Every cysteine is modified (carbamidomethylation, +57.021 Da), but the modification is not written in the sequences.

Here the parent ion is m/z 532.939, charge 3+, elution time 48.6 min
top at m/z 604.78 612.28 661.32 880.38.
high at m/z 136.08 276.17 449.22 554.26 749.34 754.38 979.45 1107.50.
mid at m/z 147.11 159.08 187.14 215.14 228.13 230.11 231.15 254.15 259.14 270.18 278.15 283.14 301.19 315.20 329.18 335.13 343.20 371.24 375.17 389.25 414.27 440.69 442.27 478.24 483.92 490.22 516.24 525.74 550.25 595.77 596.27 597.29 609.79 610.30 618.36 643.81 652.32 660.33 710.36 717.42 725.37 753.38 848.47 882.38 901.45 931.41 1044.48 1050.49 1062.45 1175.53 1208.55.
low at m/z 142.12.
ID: LTGAVMHYGNMKFK
Conf.: 90%
Modifications: none | Calculated monoisotopic mass: 1595.7952 Da | Share of listed intensity explained: 17% | Cleavages seen: 8 of 13 | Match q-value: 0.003 | Neutral mass: 1595.795 Da
Ions assigned:
| m/z | ion |
|---|---|
| 147.11 | y1+ |
| 215.14 | b2+ |
| 343.20 | b4+ |
| 442.27 | b5+ |
| 710.36 | b7+ |
| 1044.48 | b10+ |
| 1175.53 | b11+ |
| 652.32 | b12++ |
| 276.17 | y2-H2O+ |
| 254.15 | b3-H2O+ |
| 187.14 | a2+ |
| 315.20 | a4+ |
| 414.27 | a5+ |
| 136.08 | immonium Y |

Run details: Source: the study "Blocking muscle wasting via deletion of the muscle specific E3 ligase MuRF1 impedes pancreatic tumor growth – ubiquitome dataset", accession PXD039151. Organism(s): Mus musculus. The study asks whether the muscle-specific E3 ubiquitin ligase MuRF1 is required for muscle wasting caused by pancreatic cancer. Wild-type and MuRF1 knockout mice received orthotopic KPC pancreatic tumor cells or saline (sham), and tibialis anterior muscles were collected over tumor progression. This dataset covers the ubiquitinome, measured on pooled muscle samples per group. The sample: material: tibialis anterior muscle (pooled); extract: diGly (K-ε-GG) ubiquitin remnant peptide enrichment. Proteins were cut into peptides with trypsin. Instrument: Orbitrap Fusion Lumos, HCD.